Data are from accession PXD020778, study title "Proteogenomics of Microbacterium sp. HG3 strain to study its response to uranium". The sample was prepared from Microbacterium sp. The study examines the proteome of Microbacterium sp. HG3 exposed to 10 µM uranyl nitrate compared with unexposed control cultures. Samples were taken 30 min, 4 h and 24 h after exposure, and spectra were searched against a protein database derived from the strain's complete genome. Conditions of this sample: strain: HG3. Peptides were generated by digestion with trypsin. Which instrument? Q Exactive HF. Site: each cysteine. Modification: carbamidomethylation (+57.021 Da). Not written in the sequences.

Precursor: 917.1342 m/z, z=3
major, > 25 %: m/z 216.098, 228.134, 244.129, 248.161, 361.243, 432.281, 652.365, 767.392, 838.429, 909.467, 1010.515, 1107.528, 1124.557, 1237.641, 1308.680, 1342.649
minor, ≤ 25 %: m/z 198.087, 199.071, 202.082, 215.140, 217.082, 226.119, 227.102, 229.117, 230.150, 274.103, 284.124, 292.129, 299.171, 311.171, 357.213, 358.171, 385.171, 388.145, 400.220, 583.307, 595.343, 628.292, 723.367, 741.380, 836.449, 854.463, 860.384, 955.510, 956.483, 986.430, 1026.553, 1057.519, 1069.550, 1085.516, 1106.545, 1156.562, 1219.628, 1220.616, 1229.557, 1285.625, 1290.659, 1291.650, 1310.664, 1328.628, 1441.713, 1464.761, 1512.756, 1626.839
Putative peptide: IDKPEGTITNSEGVALNTAADGYALTK (almost certain)
Modified residues: none; Theoretical neutral mass: 2748.3818 Da; Matched intensity: 91%; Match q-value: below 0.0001; Residues the ladder does not order: I1-D2, P4-E5, G6-T7, S11-E12, T26-K27
Assigned peaks:
| m/z | ion |
|---|---|
| 198.09 | internal TN-18 |
| 199.07 | internal SE-18 |
| 202.08 | internal NS |
| 215.14 | internal TI |
| 216.10 | internal TN |
| 217.08 | internal SE |
| 227.10 | internal PE |
| 228.13 | internal LN |
| 229.12 | b2 |
| 230.15 | y2-18 |
| 244.13 | internal DK |
| 248.16 | y2 |
| 274.10 | internal SEG |
| 284.12 | internal PEG |
| 292.13 | internal GYA |
| 299.17 | internal ALN |
| 357.21 | b3 |
| 358.17 | internal NTAA |
| 361.24 | y3 |
| 385.17 | internal PEGT |
| 388.15 | internal NSEG |
| 400.22 | internal ALNT |
| 432.28 | y4 |
| 583.31 | b5 |
| 595.34 | y5 |
| 652.37 | y6 |
| 723.37 | b7-18 |
| 741.38 | b7 |
| 767.39 | y7 |
| 836.45 | b8-18 |
| 838.43 | y8 |
| 854.46 | b8 |
| 909.47 | y9 |
| 955.51 | b9 |
| 956.48 | b19^2 |
| 1010.52 | y10 |
| 1069.55 | b10 |
| 1106.55 | y11-18 |
| 1107.53 | y11-17 |
| 1124.56 | y11 |
| 1219.63 | y12-18 |
| 1220.62 | y12-17 |
| 1237.64 | y12 |
| 1285.63 | b12 |
| 1290.66 | y13-18 |
| 1291.65 | y13-17 |
| 1308.68 | y13 |
| 1342.65 | b13 |
| 1441.71 | b14 |
| 1464.76 | y15 |
| 1512.76 | b15 |